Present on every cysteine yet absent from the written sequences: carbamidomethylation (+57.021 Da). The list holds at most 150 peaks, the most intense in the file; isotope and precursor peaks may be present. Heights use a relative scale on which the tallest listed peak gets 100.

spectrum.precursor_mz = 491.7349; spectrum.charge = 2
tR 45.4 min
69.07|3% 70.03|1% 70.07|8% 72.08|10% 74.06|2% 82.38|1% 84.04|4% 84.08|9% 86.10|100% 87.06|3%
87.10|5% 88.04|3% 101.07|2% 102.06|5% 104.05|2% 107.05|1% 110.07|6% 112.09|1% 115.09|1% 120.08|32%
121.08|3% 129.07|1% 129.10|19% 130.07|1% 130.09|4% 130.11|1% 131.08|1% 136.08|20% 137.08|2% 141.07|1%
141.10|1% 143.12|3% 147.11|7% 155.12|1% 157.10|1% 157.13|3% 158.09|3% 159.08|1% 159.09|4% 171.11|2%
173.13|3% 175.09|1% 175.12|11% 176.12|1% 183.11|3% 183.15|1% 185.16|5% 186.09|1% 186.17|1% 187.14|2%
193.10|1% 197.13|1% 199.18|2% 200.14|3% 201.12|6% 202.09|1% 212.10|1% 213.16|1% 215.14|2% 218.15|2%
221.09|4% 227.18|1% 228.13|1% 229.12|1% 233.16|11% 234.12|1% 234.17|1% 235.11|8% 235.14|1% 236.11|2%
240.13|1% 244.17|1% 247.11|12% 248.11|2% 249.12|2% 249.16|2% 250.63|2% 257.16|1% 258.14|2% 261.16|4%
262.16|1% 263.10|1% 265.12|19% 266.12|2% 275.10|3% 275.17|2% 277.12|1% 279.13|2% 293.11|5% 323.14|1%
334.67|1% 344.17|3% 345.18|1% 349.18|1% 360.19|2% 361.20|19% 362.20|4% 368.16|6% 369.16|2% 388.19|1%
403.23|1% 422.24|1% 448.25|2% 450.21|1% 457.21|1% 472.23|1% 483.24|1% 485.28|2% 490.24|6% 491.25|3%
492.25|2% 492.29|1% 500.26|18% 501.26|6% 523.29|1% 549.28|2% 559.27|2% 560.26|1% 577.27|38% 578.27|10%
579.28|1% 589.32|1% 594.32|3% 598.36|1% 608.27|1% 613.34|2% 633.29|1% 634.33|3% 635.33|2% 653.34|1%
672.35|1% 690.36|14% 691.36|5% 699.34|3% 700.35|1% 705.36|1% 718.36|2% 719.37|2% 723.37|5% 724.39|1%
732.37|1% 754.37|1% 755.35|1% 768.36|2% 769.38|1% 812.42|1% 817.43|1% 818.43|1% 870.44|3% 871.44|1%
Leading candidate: EYISEWR
ID confidence: 0.80
Explained peaks: imm(E-H2O) 84.04; imm(L/I) 86.10; imm(L/I) M+1 87.10; a1 102.06; imm(R-NH3) 112.09; imm(Y) 136.08; imm(Y) M+1 137.08; y1-NH3 158.09; imm(W) 159.09; int IS-CO 173.13; y1 175.12; y1 M+1 176.12; int IS-H2O 183.11; int IS 201.12; a2 265.12; a2 M+1 266.12; b2-H2O 275.10; b2 293.11; y2-NH3 344.17; y2-NH3 M+1 345.18; y2 361.20; y2 M+1 362.20; b3-H2O 388.19; y3-H2O 472.23; y4 577.27; y4 M+1 578.27; y4 M+2 579.28; y5 690.36; y5 M+1 691.36

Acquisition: The sample under study is from Nasonia vitripennis. Proteolytic enzyme: trypsin. Measurements were performed with Q Exactive HF as the instrument.